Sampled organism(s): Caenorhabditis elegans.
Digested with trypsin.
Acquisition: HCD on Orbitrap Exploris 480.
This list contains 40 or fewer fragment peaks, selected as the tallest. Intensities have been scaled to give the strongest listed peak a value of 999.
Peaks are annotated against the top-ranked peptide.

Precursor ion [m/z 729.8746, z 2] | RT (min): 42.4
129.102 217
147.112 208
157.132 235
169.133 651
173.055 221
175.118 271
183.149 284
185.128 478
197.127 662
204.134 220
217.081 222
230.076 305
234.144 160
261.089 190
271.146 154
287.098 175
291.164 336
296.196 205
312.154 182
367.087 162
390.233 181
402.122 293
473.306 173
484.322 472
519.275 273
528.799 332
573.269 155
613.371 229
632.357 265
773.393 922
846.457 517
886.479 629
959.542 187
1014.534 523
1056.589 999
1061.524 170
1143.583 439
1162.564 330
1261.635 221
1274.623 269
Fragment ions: a2 = 157.132 | y1 = 175.118 | b2 = 185.128 | y4 = 484.322 | b5 = 573.269 | y5 = 613.371 | y6 = 773.393 | y7 = 886.479 | y8 = 1014.534 | y9 = 1143.583 | y10 = 1274.623
Candidate: IAMEQLC(+57.02)EPIVR
Assignment confidence: confident, 99%
Alternative assignments: none close
Mods: carbamidomethylation on C7 | Molecular formula: C62H107N17O19S2 | Monoisotopic mass: 1457.7371 Da | Precursor mass error: -1.7 ppm | Backbone bonds with an ion: 8 of 11 | From protein: Xpo1 domain-containing protein (tsr-1, A0A3P6NNQ0) | Organism: Caenorhabditis elegans